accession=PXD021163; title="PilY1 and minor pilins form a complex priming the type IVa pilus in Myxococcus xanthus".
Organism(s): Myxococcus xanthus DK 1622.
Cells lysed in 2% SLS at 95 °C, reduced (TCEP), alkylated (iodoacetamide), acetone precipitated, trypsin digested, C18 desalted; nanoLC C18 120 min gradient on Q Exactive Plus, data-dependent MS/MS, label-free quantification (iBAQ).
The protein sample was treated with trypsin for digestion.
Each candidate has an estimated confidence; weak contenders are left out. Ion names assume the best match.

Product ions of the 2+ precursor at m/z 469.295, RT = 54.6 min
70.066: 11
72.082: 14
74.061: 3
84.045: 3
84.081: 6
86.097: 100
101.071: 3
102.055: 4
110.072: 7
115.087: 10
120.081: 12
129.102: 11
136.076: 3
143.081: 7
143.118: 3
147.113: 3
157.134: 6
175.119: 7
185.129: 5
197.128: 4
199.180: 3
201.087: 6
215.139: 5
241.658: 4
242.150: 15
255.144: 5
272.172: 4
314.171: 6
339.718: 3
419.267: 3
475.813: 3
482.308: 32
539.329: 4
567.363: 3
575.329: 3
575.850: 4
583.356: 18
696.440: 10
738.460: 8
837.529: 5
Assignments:
immonium P: 70.066
immonium T: 74.061
immonium L/I: 86.097
a2: 101.071
y1: 175.119
internal LT-H2O: 197.128
internal LT: 215.139
y4++: 241.658
b3: 242.150
y2-NH3: 255.144
y2: 272.172
y6-H2O++: 339.718
y4: 482.308
y5: 583.356
y6: 696.440
Rank 1: AGLLTPLPR - 99%
PTMs: none; Intensity explained: 61%; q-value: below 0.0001; Source protein: Protein FrzA (frzA, P43498); Protein's organism: Myxococcus xanthus; Precursor neutral mass: 936.575 Da; Residues the ladder does not order: A1-L3, P6-L7